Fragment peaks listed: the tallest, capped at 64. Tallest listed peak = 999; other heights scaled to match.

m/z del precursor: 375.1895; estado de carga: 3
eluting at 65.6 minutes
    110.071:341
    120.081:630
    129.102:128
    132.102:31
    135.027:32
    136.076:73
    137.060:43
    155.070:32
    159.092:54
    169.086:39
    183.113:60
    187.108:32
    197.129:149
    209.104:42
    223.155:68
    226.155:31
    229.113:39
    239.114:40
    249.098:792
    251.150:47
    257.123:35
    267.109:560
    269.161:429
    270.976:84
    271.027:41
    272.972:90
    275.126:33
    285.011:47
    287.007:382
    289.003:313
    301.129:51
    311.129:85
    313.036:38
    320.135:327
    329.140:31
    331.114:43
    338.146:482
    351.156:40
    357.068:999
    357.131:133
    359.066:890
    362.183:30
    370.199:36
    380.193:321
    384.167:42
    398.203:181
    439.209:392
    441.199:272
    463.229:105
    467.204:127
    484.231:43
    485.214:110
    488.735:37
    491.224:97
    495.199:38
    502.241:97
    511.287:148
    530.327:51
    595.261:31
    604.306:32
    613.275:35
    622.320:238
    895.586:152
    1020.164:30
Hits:
* EHAFQLEHI	very strong
Modifications: none
Mass error: +0.8 ppm
Backbone bonds with an ion: 7 of 8
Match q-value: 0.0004
Source protein: Cytoplasmic dynein 1 heavy chain 1 (DYNC1H1, Q14204)
Species: Homo sapiens
Precursor neutral mass: 1122.547 Da
Order taken from the database: E1-H2
Fragment assignments: y1 132.102 | y2 269.161 | y3 398.203 | y4 511.287 | b2 267.109 | b3 338.146 | b4 485.214 | b5 613.275 | y2-H2O 251.150 | y3-H2O 380.193 | y5-NH3 622.320 | b2-H2O 249.098 | b3-H2O 320.135 | b4-H2O 467.204 | b5-H2O 595.261 | a2 239.114 | int HA 209.104 | int HAFQ 484.231 | immonium H 110.071 | immonium F 120.081

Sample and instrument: In terms of species, the sample is from Homo sapiens. Conditions of this sample: material: primary tumor tissue (colon); clinical group: colorectal adenocarcinoma; extract: HLA class I peptides (W6/32 immunoprecipitation). The peptides were analyzed without enzymatic digestion. The instrument was Orbitrap Ascend.